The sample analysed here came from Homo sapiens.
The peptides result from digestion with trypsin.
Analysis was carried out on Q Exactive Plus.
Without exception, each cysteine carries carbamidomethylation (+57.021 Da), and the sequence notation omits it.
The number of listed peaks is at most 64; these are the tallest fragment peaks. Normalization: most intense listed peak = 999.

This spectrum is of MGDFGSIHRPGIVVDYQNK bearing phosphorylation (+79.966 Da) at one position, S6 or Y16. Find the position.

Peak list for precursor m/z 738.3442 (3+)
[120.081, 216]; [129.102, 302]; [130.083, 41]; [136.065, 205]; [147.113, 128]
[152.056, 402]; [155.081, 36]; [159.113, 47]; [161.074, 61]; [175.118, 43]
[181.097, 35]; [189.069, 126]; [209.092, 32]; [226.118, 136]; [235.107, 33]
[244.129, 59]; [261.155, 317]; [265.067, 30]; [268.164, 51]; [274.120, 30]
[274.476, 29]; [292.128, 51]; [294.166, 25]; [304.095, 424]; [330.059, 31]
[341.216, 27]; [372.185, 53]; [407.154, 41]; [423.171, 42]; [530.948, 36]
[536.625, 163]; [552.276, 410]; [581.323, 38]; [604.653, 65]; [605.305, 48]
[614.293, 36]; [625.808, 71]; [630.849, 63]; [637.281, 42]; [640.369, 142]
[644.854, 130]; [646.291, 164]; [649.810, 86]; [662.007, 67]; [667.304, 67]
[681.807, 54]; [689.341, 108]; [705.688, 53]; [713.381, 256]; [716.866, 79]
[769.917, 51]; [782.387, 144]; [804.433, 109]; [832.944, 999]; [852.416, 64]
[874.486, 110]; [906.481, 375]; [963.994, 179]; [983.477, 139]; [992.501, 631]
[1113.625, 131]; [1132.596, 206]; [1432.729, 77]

S6 carries the modification: MGDFGS(ph)IHRPGIVVDYQNK. The signal assigned to y4 at 552.276, y12++ at 713.381 and y10 at 1132.596 is compatible with S6 and not with Y16.

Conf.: very strong, 99%
Annotation:
mz,ion
120.081,F immonium
129.102,y1-H2O
147.113,y1
155.081,PG internal
161.074,a2
189.069,b2
244.129,y2-NH3
261.155,y2
268.164,PGI internal
292.128,YQ internal
294.166,HR internal
304.095,b3
372.185,y3-NH3
407.154,DYQ internal
552.276,y4
625.808,b12-H3PO4++
644.854,y11++
667.304,y5
705.688,precursor-H3PO4+++
713.381,y12++
769.917,y13++
782.387,b15-H3PO4++
804.433,y14-H3PO4++
832.944,y15-H3PO4++
906.481,y16-H3PO4++
963.994,y17-H3PO4++
992.501,y18-H3PO4++
1132.596,y10